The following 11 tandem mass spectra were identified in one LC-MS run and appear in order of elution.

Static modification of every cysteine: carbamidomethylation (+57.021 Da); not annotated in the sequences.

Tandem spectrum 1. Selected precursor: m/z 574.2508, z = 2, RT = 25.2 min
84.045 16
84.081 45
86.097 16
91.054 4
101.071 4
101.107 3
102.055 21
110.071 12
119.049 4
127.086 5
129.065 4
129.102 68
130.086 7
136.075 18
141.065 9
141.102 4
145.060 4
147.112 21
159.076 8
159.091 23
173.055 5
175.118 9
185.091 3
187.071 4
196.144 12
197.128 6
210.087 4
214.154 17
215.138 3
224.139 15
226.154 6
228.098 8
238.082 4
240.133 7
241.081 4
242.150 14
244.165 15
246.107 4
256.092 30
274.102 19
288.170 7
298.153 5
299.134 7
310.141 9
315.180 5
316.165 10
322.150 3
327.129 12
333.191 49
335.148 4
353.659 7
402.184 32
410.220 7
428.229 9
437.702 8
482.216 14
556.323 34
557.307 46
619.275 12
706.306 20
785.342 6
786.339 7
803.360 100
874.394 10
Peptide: N(+0.98)GTAPSHFCR - 99%
Interpreted peaks:
84.045 16 none
84.081 45 none
86.097 16 none
91.054 4 none
101.071 4 none
101.107 3 none
102.055 21 none
110.071 12 immonium H
119.049 4 none
127.086 5 none
129.065 4 none
129.102 68 none
130.086 7 none
136.075 18 none
141.065 9 none
141.102 4 none
145.060 4 a2
147.112 21 none
159.076 8 none
159.091 23 none
173.055 5 b2
175.118 9 y1
185.091 3 none
187.071 4 none
196.144 12 none
197.128 6 none
210.087 4 none
214.154 17 none
215.138 3 none
224.139 15 none
226.154 6 none
228.098 8 none
238.082 4 none
240.133 7 none
241.081 4 none
242.150 14 none
244.165 15 none
246.107 4 a3
256.092 30 b3-H2O
274.102 19 b3
288.170 7 none
298.153 5 none
299.134 7 none
310.141 9 none
315.180 5 none
316.165 10 none
322.150 3 int. PSH
327.129 12 b4-H2O
333.191 49 none
335.148 4 y2
353.659 7 y5++
402.184 32 y6++
410.220 7 none
428.229 9 none
437.702 8 y7++
482.216 14 y3
556.323 34 none
557.307 46 none
619.275 12 y4
706.306 20 y5
785.342 6 y6-H2O
786.339 7 y6-NH3
803.360 100 y6
874.394 10 y7

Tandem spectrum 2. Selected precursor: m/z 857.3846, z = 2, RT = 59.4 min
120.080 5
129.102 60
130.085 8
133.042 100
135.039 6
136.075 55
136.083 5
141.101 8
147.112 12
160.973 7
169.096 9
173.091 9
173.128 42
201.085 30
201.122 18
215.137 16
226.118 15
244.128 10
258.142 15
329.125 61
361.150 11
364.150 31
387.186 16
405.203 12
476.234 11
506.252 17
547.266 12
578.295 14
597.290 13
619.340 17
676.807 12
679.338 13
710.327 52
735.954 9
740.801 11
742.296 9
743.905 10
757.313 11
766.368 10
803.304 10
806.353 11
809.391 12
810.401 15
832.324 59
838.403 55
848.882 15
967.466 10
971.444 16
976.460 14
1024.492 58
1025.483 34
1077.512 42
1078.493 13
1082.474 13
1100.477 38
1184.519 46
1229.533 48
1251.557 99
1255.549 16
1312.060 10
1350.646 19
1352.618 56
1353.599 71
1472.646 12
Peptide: SICPACGSAVYAAEEK at M+1 - 99%
Interpreted peaks:
120.080 5 none
129.102 60 y1-H2O
130.085 8 y1-NH3
133.042 100 immonium C(cam)
135.039 6 none
136.075 55 immonium Y
136.083 5 none
141.101 8 none
147.112 12 y1
160.973 7 none
169.096 9 none
173.091 9 none
173.128 42 a2
201.085 30 none
201.122 18 b2
215.137 16 none
226.118 15 none
244.128 10 none
258.142 15 y2-H2O
329.125 61 int. CPA
361.150 11 b3
364.150 31 none
387.186 16 y3-H2O
405.203 12 y3
476.234 11 y4
506.252 17 none
547.266 12 y5
578.295 14 none
597.290 13 none
619.340 17 none
676.807 12 y13++
679.338 13 none
710.327 52 y6
735.954 9 none
740.801 11 none
742.296 9 none
743.905 10 none
757.313 11 none
766.368 10 none
803.304 10 none
806.353 11 none
809.391 12 y7
810.401 15 y7 isotope
832.324 59 none
838.403 55 none
848.882 15 none
967.466 10 y9
971.444 16 none
976.460 14 none
1024.492 58 y10
1025.483 34 none
1077.512 42 none
1078.493 13 none
1082.474 13 none
1100.477 38 none
1184.519 46 y11
1229.533 48 none
1251.557 99 none
1255.549 16 y12
1312.060 10 none
1350.646 19 none
1352.618 56 y13
1353.599 71 none
1472.646 12 none

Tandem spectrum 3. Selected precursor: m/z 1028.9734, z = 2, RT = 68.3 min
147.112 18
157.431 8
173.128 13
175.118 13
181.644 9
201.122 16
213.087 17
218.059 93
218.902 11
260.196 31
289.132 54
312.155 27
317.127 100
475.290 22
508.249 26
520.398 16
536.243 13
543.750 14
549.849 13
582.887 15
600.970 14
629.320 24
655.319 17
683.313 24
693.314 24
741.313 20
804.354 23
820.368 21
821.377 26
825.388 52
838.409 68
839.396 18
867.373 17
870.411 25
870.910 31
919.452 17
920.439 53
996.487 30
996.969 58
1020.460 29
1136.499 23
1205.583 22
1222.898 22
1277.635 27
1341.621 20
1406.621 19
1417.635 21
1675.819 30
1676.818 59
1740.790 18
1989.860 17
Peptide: CGVPDVSHFHVQGNM(+15.99)DIK at M+1 - 90%
Interpreted peaks:
147.112 18 y1
157.431 8 none
173.128 13 none
175.118 13 none
181.644 9 none
201.122 16 none
213.087 17 none
218.059 93 b2
218.902 11 none
260.196 31 y2
289.132 54 a3
312.155 27 int. VPD
317.127 100 b3
475.290 22 none
508.249 26 none
520.398 16 none
536.243 13 int. PDVSH
543.750 14 none
549.849 13 none
582.887 15 none
600.970 14 none
629.320 24 y6-CH4SO
655.319 17 none
683.313 24 int. PDVSHF
693.314 24 y6
741.313 20 none
804.354 23 y7-NH3
820.368 21 none
821.377 26 y7
825.388 52 none
838.409 68 y15-CH4SO++
839.396 18 none
867.373 17 none
870.411 25 y15++
870.910 31 y15++ isotope
919.452 17 none
920.439 53 y8
996.487 30 none
996.969 58 none
1020.460 29 none
1136.499 23 b10
1205.583 22 none
1222.898 22 none
1277.635 27 y11-CH4SO
1341.621 20 y11
1406.621 19 none
1417.635 21 none
1675.819 30 y15-CH4SO
1676.818 59 y15-CH4SO isotope
1740.790 18 none
1989.860 17 none

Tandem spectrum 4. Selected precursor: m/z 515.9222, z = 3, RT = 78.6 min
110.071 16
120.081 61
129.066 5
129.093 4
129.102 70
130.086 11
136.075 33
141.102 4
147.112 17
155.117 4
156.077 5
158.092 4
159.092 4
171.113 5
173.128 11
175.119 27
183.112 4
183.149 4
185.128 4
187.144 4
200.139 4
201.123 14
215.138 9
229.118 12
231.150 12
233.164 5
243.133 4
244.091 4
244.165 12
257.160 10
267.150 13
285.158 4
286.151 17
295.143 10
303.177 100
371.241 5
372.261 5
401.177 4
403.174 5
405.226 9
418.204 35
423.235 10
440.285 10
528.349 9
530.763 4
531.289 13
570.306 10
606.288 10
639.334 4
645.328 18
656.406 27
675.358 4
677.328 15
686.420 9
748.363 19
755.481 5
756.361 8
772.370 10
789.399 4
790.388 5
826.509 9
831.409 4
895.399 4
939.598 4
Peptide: KFFFSDQNIDQR at M+1 - 99%
Interpreted peaks:
110.071 16 none
120.081 61 immonium F
129.066 5 none
129.093 4 none
129.102 70 none
130.086 11 none
136.075 33 none
141.102 4 none
147.112 17 none
155.117 4 none
156.077 5 none
158.092 4 y1-NH3
159.092 4 none
171.113 5 none
173.128 11 none
175.119 27 y1
183.112 4 none
183.149 4 none
185.128 4 none
187.144 4 none
200.139 4 none
201.123 14 int. ID-CO
215.138 9 none
229.118 12 int. ID
231.150 12 none
233.164 5 none
243.133 4 none
244.091 4 int. DQ
244.165 12 none
257.160 10 none
267.150 13 int. FF-CO
285.158 4 none
286.151 17 y2-NH3
295.143 10 int. FF
303.177 100 y2
371.241 5 none
372.261 5 none
401.177 4 y3-NH3
403.174 5 none
405.226 9 b3-H2O
418.204 35 y3
423.235 10 b3
440.285 10 none
528.349 9 none
530.763 4 none
531.289 13 y4
570.306 10 b4
606.288 10 none
639.334 4 b5-H2O
645.328 18 y5
656.406 27 none
675.358 4 none
677.328 15 none
686.420 9 none
748.363 19 none
755.481 5 none
756.361 8 y6-NH3
772.370 10 b6
789.399 4 none
790.388 5 none
826.509 9 none
831.409 4 none
895.399 4 none
939.598 4 none

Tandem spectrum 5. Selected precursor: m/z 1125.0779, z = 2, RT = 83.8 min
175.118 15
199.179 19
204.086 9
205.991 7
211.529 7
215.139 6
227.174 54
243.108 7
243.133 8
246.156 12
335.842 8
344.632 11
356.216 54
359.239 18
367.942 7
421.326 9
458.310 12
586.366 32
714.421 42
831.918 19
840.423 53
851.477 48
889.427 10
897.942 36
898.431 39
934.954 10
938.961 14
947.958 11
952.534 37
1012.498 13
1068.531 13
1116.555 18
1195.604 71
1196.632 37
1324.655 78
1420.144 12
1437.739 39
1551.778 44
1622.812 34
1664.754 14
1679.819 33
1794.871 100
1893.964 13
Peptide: ILEVN(+0.98)GANIENETHQQVIAR - 99%
Interpreted peaks:
175.118 15 y1
199.179 19 a2
204.086 9 none
205.991 7 none
211.529 7 none
215.139 6 int. LE-CO
227.174 54 b2
243.108 7 int. GAN
243.133 8 int. LE
246.156 12 y2
335.842 8 none
344.632 11 none
356.216 54 b3
359.239 18 y3
367.942 7 none
421.326 9 none
458.310 12 y4
586.366 32 y5
714.421 42 y6
831.918 19 y15-NH3++
840.423 53 y15++
851.477 48 y7
889.427 10 y16-NH3++
897.942 36 y16++
898.431 39 none
934.954 10 none
938.961 14 y17-NH3++
947.958 11 none
952.534 37 y8
1012.498 13 none
1068.531 13 y19++
1116.555 18 prec-NH3++
1195.604 71 y10
1196.632 37 none
1324.655 78 y11
1420.144 12 none
1437.739 39 y12
1551.778 44 y13
1622.812 34 y14
1664.754 14 none
1679.819 33 y15
1794.871 100 y16
1893.964 13 none

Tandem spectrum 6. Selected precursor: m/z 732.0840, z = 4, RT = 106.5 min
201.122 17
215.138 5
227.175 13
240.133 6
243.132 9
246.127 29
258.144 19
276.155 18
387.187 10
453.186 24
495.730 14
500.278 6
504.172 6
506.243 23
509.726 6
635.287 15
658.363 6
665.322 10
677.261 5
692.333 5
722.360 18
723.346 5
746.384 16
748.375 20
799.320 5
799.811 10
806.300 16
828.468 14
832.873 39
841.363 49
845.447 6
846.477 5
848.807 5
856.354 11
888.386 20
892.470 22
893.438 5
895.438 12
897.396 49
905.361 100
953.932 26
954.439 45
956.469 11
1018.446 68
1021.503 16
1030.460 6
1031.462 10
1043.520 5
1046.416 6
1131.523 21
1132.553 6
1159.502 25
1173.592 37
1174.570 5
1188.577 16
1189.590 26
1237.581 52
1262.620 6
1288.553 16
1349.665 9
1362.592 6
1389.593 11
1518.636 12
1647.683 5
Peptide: VERM(+15.99)EEDLLEGYDRDYFLETEEK at M+1 - 99%
Interpreted peaks:
201.122 17 a2
215.138 5 int. LE-CO
227.175 13 int. LL
240.133 6 none
243.132 9 int. LE
246.127 29 none
258.144 19 y2-H2O
276.155 18 y2
387.187 10 y3-H2O
453.186 24 b7++
495.730 14 none
500.278 6 none
504.172 6 none
506.243 23 y4
509.726 6 b8++
635.287 15 y5
658.363 6 none
665.322 10 y10++
677.261 5 none
692.333 5 none
722.360 18 none
723.346 5 none
746.384 16 none
748.375 20 y6
799.320 5 none
799.811 10 none
806.300 16 none
828.468 14 none
832.873 39 y13++
841.363 49 b7-CH4SO
845.447 6 none
846.477 5 none
848.807 5 none
856.354 11 none
888.386 20 y14-H2O++
892.470 22 none
893.438 5 none
895.438 12 y7
897.396 49 y14++
905.361 100 b7
953.932 26 y15++
954.439 45 y15++ isotope
956.469 11 none
1018.446 68 b8
1021.503 16 none
1030.460 6 none
1031.462 10 none
1043.520 5 none
1046.416 6 none
1131.523 21 b9
1132.553 6 none
1159.502 25 none
1173.592 37 none
1174.570 5 none
1188.577 16 none
1189.590 26 none
1237.581 52 none
1262.620 6 none
1288.553 16 none
1349.665 9 none
1362.592 6 none
1389.593 11 b22++
1518.636 12 none
1647.683 5 none

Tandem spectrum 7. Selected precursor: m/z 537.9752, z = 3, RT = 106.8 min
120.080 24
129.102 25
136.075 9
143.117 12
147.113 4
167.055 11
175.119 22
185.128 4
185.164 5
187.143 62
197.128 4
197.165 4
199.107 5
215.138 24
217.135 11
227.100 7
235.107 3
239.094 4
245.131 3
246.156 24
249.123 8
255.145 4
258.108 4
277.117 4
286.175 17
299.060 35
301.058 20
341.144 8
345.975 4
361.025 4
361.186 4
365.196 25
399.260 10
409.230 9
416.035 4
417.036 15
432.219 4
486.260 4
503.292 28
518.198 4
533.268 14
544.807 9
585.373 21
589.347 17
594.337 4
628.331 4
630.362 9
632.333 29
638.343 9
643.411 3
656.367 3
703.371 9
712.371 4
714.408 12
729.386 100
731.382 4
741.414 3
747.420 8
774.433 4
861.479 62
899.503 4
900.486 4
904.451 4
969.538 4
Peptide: TIAIIAEGIPENLTR at M+1 - 99%
Interpreted peaks:
120.080 24 none
129.102 25 none
136.075 9 none
143.117 12 none
147.113 4 none
167.055 11 none
175.119 22 y1
185.128 4 int. IA
185.164 5 none
187.143 62 a2
197.128 4 b2-H2O
197.165 4 none
199.107 5 int. PE-CO
215.138 24 b2
217.135 11 none
227.100 7 int. PE
235.107 3 none
239.094 4 none
245.131 3 none
246.156 24 none
249.123 8 none
255.145 4 none
258.108 4 int. AEG
277.117 4 none
286.175 17 b3
299.060 35 none
301.058 20 none
341.144 8 int. PEN
345.975 4 none
361.025 4 none
361.186 4 none
365.196 25 y6++
399.260 10 b4
409.230 9 none
416.035 4 none
417.036 15 none
432.219 4 none
486.260 4 y4-NH3
503.292 28 y4
518.198 4 none
533.268 14 none
544.807 9 none
585.373 21 none
589.347 17 none
594.337 4 none
628.331 4 none
630.362 9 none
632.333 29 y5
638.343 9 none
643.411 3 none
656.367 3 none
703.371 9 none
712.371 4 none
714.408 12 none
729.386 100 y6
731.382 4 none
741.414 3 none
747.420 8 none
774.433 4 none
861.479 62 none
899.503 4 none
900.486 4 none
904.451 4 none
969.538 4 none

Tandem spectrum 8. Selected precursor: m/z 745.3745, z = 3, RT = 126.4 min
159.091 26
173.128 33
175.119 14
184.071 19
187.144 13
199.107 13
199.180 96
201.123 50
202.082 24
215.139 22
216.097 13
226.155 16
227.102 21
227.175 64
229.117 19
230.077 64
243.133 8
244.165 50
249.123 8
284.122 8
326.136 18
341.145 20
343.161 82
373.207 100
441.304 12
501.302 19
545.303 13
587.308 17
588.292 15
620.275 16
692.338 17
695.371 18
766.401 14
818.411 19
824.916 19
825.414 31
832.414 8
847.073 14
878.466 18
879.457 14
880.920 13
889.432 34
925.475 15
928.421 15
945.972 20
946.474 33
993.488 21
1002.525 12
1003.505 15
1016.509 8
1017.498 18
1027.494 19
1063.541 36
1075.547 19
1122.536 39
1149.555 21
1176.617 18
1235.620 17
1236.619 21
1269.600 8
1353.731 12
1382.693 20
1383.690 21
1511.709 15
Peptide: NDLIETMNNLKEWMKPEK at M+1 - 90%
Interpreted peaks:
159.091 26 immonium W
173.128 33 none
175.119 14 none
184.071 19 none
187.144 13 none
199.107 13 none
199.180 96 none
201.123 50 none
202.082 24 a2
215.139 22 none
216.097 13 none
226.155 16 none
227.102 21 none
227.175 64 none
229.117 19 none
230.077 64 b2
243.133 8 none
244.165 50 none
249.123 8 none
284.122 8 none
326.136 18 b3-NH3
341.145 20 none
343.161 82 b3
373.207 100 y3
441.304 12 none
501.302 19 y4
545.303 13 none
587.308 17 none
588.292 15 none
620.275 16 none
692.338 17 none
695.371 18 none
766.401 14 none
818.411 19 none
824.916 19 y13++
825.414 31 y13++ isotope
832.414 8 none
847.073 14 none
878.466 18 none
879.457 14 none
880.920 13 y14-NH3++
889.432 34 y14++
925.475 15 none
928.421 15 none
945.972 20 y15++
946.474 33 y15++ isotope
993.488 21 none
1002.525 12 y16++
1003.505 15 none
1016.509 8 none
1017.498 18 none
1027.494 19 none
1063.541 36 none
1075.547 19 none
1122.536 39 none
1149.555 21 none
1176.617 18 none
1235.620 17 none
1236.619 21 none
1269.600 8 b11-NH3
1353.731 12 none
1382.693 20 none
1383.690 21 none
1511.709 15 none

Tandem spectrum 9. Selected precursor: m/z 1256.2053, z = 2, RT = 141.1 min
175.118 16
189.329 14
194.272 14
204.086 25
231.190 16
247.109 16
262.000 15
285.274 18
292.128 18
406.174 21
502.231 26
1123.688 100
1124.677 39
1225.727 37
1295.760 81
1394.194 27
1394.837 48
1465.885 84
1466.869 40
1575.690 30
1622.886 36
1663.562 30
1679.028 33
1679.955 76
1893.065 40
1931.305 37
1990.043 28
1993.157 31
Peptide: QYNIVDVNVAVATPAGLITPIVSR at M+1 - 85%
Interpreted peaks:
175.118 16 y1
189.329 14 none
194.272 14 none
204.086 25 none
231.190 16 none
247.109 16 none
262.000 15 none
285.274 18 none
292.128 18 b2
406.174 21 b3
502.231 26 b4-NH3
1123.688 100 y11
1124.677 39 none
1225.727 37 none
1295.760 81 y13
1394.194 27 none
1394.837 48 y14
1465.885 84 y15
1466.869 40 none
1575.690 30 none
1622.886 36 none
1663.562 30 none
1679.028 33 none
1679.955 76 none
1893.065 40 y19
1931.305 37 none
1990.043 28 none
1993.157 31 none

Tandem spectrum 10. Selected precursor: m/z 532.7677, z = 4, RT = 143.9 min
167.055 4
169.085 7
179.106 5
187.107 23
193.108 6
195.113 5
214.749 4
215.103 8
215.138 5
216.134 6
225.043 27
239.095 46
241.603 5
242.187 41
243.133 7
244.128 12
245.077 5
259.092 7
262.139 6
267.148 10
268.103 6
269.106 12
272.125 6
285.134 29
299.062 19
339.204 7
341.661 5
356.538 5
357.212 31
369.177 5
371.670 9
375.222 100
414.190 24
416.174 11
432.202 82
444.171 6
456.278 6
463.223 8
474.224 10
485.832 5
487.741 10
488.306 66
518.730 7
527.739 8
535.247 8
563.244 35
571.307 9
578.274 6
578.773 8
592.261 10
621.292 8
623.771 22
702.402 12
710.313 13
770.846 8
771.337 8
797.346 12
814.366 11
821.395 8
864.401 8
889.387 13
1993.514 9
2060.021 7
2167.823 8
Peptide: FFHMFSKEELEDVIKDI at M+1 - 98%
Interpreted peaks:
167.055 4 none
169.085 7 none
179.106 5 none
187.107 23 int. DV-CO
193.108 6 none
195.113 5 none
214.749 4 none
215.103 8 int. DV
215.138 5 int. EL-CO
216.134 6 int. SK
225.043 27 none
239.095 46 none
241.603 5 none
242.187 41 int. IK
243.133 7 int. EL
244.128 12 int. KD
245.077 5 int. ED
259.092 7 int. EE
262.139 6 none
267.148 10 a2
268.103 6 none
269.106 12 int. HM
272.125 6 none
285.134 29 int. FH
299.062 19 none
339.204 7 none
341.661 5 none
356.538 5 none
357.212 31 y3-H2O
369.177 5 none
371.670 9 none
375.222 100 y3
414.190 24 b3-H2O
416.174 11 int. FHM
432.202 82 b3
444.171 6 none
456.278 6 int. DVIK
463.223 8 b7++
474.224 10 none
485.832 5 none
487.741 10 none
488.306 66 y4
518.730 7 b8-H2O++
527.739 8 b8++
535.247 8 a4
563.244 35 b4
571.307 9 none
578.274 6 none
578.773 8 none
592.261 10 b9++
621.292 8 none
623.771 22 none
702.402 12 y6
710.313 13 b5
770.846 8 b12++
771.337 8 none
797.346 12 b6
814.366 11 none
821.395 8 none
864.401 8 none
889.387 13 none
1993.514 9 none
2060.021 7 none
2167.823 8 none

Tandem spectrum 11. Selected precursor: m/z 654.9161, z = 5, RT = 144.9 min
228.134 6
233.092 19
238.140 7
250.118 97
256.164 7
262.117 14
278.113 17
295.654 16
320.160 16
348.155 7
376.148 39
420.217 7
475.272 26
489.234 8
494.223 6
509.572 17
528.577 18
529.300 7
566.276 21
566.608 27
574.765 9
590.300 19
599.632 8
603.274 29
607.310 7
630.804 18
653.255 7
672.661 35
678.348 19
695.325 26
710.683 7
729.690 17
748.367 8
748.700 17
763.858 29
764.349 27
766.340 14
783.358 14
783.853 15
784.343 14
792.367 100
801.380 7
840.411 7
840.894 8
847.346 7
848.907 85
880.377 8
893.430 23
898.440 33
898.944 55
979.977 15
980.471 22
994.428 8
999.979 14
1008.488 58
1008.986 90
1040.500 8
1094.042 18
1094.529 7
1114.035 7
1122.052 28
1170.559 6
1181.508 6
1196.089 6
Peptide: NYPDYLNFGGIGYVIGHEITHGFDDSGRR at M+1 - 98%
Interpreted peaks:
228.134 6 int. LN
233.092 19 none
238.140 7 y4++
250.118 97 a2
256.164 7 none
262.117 14 int. NF
278.113 17 b2
295.654 16 y5++
320.160 16 int. GYV
348.155 7 none
376.148 39 int. YPD
420.217 7 none
475.272 26 y4
489.234 8 int. PDYL
494.223 6 none
509.572 17 y13+++
528.577 18 y14+++
529.300 7 none
566.276 21 y15+++
566.608 27 y15+++ isotope
574.765 9 none
590.300 19 y5
599.632 8 none
603.274 29 int. PDYLN
607.310 7 none
630.804 18 y11++
653.255 7 b5
672.661 35 y18+++
678.348 19 none
695.325 26 y12++
710.683 7 none
729.690 17 none
748.367 8 y21+++
748.700 17 y21+++ isotope
763.858 29 y13++
764.349 27 none
766.340 14 b6
783.358 14 y14-H2O++
783.853 15 y14-NH3++
784.343 14 none
792.367 100 y14++
801.380 7 none
840.411 7 none
840.894 8 none
847.346 7 none
848.907 85 y15++
880.377 8 b7
893.430 23 none
898.440 33 y16++
898.944 55 y16++ isotope
979.977 15 y17++
980.471 22 y17++ isotope
994.428 8 none
999.979 14 y18-NH3++
1008.488 58 y18++
1008.986 90 y18++ isotope
1040.500 8 none
1094.042 18 none
1094.529 7 none
1114.035 7 none
1122.052 28 y21++
1170.559 6 none
1181.508 6 none
1196.089 6 none

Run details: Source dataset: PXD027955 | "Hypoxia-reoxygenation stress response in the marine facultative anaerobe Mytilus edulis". Sample: Mytilus edulis. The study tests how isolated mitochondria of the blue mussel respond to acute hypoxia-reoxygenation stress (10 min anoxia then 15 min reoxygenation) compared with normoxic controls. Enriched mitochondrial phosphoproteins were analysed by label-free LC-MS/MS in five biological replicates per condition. Recorded for this sample: material: digestive gland mitochondria; extract: phosphoprotein enrichment; treatment: hypoxia-reoxygenation (10 min anoxia, 15 min reoxygenation). Protease for the digest: trypsin. These spectra were measured on Q Exactive.